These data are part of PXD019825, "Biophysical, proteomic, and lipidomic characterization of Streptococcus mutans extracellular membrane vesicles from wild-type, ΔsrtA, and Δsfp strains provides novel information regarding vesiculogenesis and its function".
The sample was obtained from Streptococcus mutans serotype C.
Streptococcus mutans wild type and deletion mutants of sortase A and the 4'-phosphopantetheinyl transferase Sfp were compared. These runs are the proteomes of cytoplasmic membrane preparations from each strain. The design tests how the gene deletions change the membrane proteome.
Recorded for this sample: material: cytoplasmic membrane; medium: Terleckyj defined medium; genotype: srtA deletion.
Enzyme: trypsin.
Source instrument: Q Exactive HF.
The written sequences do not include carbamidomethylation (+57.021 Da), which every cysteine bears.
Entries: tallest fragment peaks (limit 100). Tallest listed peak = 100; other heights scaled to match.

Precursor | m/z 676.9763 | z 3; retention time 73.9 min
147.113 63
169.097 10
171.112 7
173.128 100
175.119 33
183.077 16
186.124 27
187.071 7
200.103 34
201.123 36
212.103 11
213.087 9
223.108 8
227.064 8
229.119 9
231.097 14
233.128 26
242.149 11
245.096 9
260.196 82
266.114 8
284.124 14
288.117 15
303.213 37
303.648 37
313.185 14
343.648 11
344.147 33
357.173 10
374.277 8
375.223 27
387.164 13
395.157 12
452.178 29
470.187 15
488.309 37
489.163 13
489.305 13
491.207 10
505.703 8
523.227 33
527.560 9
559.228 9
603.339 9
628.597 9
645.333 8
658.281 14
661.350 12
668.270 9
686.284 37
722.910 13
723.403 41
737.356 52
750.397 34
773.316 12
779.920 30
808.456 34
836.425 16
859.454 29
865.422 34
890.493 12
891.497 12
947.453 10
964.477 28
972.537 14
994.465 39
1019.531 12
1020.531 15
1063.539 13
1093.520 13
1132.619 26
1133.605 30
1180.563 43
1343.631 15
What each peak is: 147.113: y1+ +K, 260.196: y2+ +I, 375.223: y3+ +D, 488.309: y4+ +L, 603.339: y5+ +D, 750.397: y6+ +F, 865.422: y7+ +D, 994.465: y8+ +E, 1093.520: y9+ +V, 1180.563: y10+ +S, 1343.631: y11+ +Y, 686.284: b6+, 343.648: b6++, 668.270: b6-H2O+, 233.128: a2+, 344.147: internal VED, 523.227: internal PNSSH
Candidate: YPNSSHYSVEDFDLDIK
ID confidence: confident, 99%
Explained intensity: 34% | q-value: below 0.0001 | Source protein: Multiple sugar-binding transport ATP-binding protein MsmK (msmK, Q00752) | Species: Streptococcus mutans | Order not fixed by the main ion series: Y1-H6